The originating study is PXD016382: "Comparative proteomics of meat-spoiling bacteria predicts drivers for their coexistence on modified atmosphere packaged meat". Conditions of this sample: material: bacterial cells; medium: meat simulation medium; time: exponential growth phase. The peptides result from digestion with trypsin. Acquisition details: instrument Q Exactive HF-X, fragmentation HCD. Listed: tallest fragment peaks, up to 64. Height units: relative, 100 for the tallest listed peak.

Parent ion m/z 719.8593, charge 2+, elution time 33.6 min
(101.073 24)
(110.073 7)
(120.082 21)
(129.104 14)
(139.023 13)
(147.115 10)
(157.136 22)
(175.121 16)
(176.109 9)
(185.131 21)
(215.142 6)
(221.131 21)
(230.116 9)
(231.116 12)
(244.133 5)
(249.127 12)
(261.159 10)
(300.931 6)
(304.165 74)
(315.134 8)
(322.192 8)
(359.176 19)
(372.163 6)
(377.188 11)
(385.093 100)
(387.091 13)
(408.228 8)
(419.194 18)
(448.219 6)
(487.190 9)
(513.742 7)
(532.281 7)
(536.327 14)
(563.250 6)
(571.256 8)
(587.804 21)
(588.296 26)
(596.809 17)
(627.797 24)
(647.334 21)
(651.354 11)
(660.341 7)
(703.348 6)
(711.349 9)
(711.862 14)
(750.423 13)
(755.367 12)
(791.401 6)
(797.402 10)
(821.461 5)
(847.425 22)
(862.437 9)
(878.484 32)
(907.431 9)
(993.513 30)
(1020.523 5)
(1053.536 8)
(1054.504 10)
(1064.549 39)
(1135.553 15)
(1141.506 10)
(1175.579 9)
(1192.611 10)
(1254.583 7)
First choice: AILDNDHQIN[+0.9840]ER
Chance of being right: 99%
Alternatives: none found
Formula: C59H95N19O23
Theoretical neutral mass: 1437.6848 Da
Error: +13.4 ppm
Intensity explained: 31%
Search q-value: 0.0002
Precursor neutral mass: 1437.704 Da
Order not fixed by the main ion series: A1-I2, N5-D6
Labelled peaks:
mz,ion
175.121,y(1)
304.165,y(2)
419.194,y(3)
532.281,y(4)
660.341,y(5)
797.402,y(6)
513.742,y(8) 2+
1141.506,y(9)
571.256,y(9) 2+
1254.583,y(10)
627.797,y(10) 2+
185.131,b(2)
907.431,b(8)
1020.523,b(9)
1135.553,b(10)
157.136,a(2)
711.349,p-NH3 2+
101.073,imm. Q
110.073,imm. H